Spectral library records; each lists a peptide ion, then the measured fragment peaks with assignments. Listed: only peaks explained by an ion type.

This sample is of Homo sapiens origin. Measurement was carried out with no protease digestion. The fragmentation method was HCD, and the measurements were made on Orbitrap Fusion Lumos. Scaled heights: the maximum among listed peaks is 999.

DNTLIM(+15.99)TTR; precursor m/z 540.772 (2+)
175.119 [77] <y1>
187.144 [61] <internal-TL-CO>
197.129 [58] <internal-TL-H2O>
202.082 [73] <a2>
212.067 [84] <b2-H2O>
213.051 [95] <b2-NH3>
215.139 [39] <internal-TL>
230.077 [392] <b2>
276.167 [47] <y2>
303.129 [49] <a3>
313.114 [326] <b3-H2O>
314.098 [27] <b3-NH3>
319.170 [80] <y5++>
331.125 [278] <b3>
375.712 [29] <y6++>
377.214 [151] <y3>
417.231 [88] <y7-H2O++>
426.194 [30] <b4-H2O>
427.178 [36] <b4-NH3>
444.209 [48] <b4>
460.252 [183] <y4-CH4SO>
474.254 [30] <y8-H2O++>
474.748 [31] <y8-NH3++>
524.250 [504] <y4>
531.760 [30] <precursor-H2O++>
532.260 [54] <precursor-NH3++>
573.336 [434] <y5-CH4SO>
619.325 [21] <y5-H2O>
637.334 [999] <y5>
686.420 [230] <y6-CH4SO>
750.418 [479] <y6>
833.460 [37] <y7-H2O>
851.470 [275] <y7>
Reliability: 99%

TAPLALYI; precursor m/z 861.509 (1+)
136.076 [64] <Imm-Y>
173.092 [51] <b2>
270.145 [105] <b3>
277.154 [94] <y2-H2O>
282.181 [999] <internal-APL>
295.165 [100] <y2>
348.191 [40] <internal-ALY>
353.218 [54] <internal-APLA>
355.233 [53] <a4>
365.218 [132] <b4-H2O>
383.229 [129] <b4>
395.265 [390] <internal-PLAL>
426.269 [48] <a5>
436.255 [466] <b5-H2O>
454.266 [225] <b5>
539.355 [87] <a6>
549.338 [236] <b6-H2O>
558.328 [137] <internal-PLALY>
567.350 [165] <b6>
689.423 [145] <y6>
712.404 [61] <b7-H2O>
Reliability: 98%

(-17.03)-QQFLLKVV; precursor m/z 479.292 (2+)
118.086 [161] <y1>
120.081 [338] <Imm-F>
200.175 [34] <internal-KV-CO>
212.103 [82] <a2>
217.155 [81] <y2>
222.087 [14] <b2-H2O>
223.071 [30] <b2-NH3>
227.175 [12] <internal-LL>
228.171 [85] <internal-KV>
233.165 [89] <internal-FL-CO>
240.098 [334] <b2>
242.186 [275] <internal-LK>
261.160 [69] <internal-FL>
327.238 [12] <y3-H2O>
328.222 [15] <y3-NH3>
341.254 [78] <internal-LKV>
345.250 [528] <y3>
355.271 [45] <internal-LLK>
359.171 [166] <a3>
374.245 [25] <internal-FLL>
387.166 [999] <b3>
454.337 [86] <internal-LLKV>
458.333 [220] <y4>
472.255 [198] <a4>
483.224 [25] <b4-NH3>
500.250 [460] <b4>
502.338 [21] <internal-FLLK>
571.418 [80] <y5>
613.334 [88] <b5>
718.486 [59] <y6>
812.502 [17] <a7>
822.490 [47] <b7-H2O>
840.498 [123] <b7>
Reliability: 99%

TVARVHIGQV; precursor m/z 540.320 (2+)
110.071 [239] <Imm-H>
173.129 [362] <a2>
201.124 [256] <b2>
228.135 [176] <y2-H2O>
229.118 [146] <y2-NH3>
246.145 [130] <y2>
286.139 [140] <y3-NH3>
299.172 [108] <internal-IGQ>
303.165 [167] <y3>
332.698 [307] <b6++>
389.241 [142] <b7++>
416.250 [95] <y4>
417.751 [279] <b8++>
428.261 [120] <b4>
481.781 [875] <b9++>
499.337 [94] <a5>
527.330 [91] <b5>
531.312 [197] <precursor-H2O++>
531.807 [323] <precursor-NH3++>
553.311 [91] <y5>
636.395 [55] <a6>
664.389 [999] <b6>
749.479 [244] <a7>
777.474 [613] <b7>
834.496 [489] <b8>
862.495 [109] <y8-NH3>
879.517 [418] <y8>
Reliability: 99%

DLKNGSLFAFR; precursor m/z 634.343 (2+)
120.081 [24] <Imm-F>
175.119 [48] <y1>
201.123 [166] <a2>
229.118 [32] <b2>
242.186 [30] <internal-LK>
243.145 [16] <internal-KN>
305.161 [13] <y2-NH3>
322.189 [21] <y2>
339.203 [28] <b3-H2O>
356.230 [20] <internal-LKN>
357.213 [21] <b3>
393.225 [46] <y3>
453.245 [22] <b4-H2O>
454.228 [32] <b4-NH3>
471.256 [71] <b4>
511.286 [23] <y9-H2O++>
511.775 [88] <y9-NH3++>
520.288 [334] <y9++>
528.279 [15] <b5>
540.293 [74] <y4>
568.317 [24] <y10-NH3++>
576.830 [96] <y10++>
625.338 [31] <precursor-H2O++>
625.831 [135] <precursor-NH3++>
653.377 [65] <y5>
740.410 [89] <y6>
797.431 [425] <y7>
893.463 [23] <y8-H2O>
894.450 [73] <y8-NH3>
911.474 [999] <y8>
1022.540 [29] <y9-NH3>
1039.569 [135] <y9>
Reliability: 99%